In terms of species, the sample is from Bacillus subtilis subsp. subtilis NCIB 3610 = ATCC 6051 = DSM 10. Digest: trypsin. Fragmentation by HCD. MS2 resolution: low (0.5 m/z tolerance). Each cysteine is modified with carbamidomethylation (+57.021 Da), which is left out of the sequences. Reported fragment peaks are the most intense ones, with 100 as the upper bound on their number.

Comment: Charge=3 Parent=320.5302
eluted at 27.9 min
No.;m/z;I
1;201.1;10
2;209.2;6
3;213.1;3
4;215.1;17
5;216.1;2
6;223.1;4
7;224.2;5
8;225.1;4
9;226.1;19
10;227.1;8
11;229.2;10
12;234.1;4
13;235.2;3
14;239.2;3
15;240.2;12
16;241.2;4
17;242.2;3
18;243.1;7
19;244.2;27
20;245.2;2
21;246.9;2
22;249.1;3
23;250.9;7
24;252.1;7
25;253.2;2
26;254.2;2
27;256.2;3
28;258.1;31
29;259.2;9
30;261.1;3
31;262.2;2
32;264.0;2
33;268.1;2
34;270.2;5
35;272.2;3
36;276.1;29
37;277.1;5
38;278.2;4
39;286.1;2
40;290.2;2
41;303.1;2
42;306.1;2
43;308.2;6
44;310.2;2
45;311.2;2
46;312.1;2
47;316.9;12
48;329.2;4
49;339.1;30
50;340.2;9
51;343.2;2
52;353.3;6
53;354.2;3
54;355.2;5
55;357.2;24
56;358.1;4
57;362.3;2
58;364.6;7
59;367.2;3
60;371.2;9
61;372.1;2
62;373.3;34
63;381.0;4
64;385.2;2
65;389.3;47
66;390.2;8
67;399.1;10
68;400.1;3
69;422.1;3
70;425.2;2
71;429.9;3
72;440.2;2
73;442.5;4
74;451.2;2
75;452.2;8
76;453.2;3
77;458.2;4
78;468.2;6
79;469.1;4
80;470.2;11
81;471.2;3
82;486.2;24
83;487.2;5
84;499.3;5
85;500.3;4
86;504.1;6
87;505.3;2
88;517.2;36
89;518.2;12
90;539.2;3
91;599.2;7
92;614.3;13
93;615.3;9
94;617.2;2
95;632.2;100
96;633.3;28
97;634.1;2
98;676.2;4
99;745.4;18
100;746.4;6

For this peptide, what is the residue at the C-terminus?
Lysine, symbol K.

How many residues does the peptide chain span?
8 residues long.

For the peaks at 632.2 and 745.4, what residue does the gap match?
Gap 113.2: leucine or isoleucine (L/I), residue mass 113.1.

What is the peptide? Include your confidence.
- TIIDKLEK (very high, 99%)

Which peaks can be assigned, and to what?
m/z 215.1: b2
m/z 258.1: y2-H2O
m/z 276.1: y2
m/z 316.9: y5²⁺
m/z 371.2: y3-H2O
m/z 373.3: y6²⁺
m/z 389.3: y3
m/z 390.2: y3 iso1
m/z 517.2: y4
m/z 518.2: y4 iso1
m/z 614.3: y5-H2O
m/z 632.2: y5
m/z 633.3: y5 iso1
m/z 745.4: y6
m/z 746.4: y6 iso1